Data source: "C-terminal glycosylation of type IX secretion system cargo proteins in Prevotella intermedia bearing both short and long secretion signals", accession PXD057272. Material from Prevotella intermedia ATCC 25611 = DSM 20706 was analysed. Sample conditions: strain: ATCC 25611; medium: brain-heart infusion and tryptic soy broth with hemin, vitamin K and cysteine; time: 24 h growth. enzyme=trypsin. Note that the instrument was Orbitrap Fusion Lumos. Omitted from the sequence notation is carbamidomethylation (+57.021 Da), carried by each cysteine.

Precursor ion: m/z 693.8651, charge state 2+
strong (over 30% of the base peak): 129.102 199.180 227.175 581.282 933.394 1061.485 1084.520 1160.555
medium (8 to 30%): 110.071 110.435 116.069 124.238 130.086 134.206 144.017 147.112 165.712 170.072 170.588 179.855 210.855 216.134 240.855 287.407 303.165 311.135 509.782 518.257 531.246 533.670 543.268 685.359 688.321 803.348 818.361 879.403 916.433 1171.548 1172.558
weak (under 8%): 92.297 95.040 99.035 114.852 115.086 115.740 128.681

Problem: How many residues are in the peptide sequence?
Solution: Residues: 12.

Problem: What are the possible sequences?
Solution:
1) IIVKDNADNEQK 0.99

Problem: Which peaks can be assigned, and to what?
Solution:
129.102,y1-H2O
227.175,b2
199.180,a2
933.394,y8
1160.555,y10
1061.485,y9
531.246,y9²⁺
147.112,y1
818.361,y7
518.257,y4
130.086,y1-NH3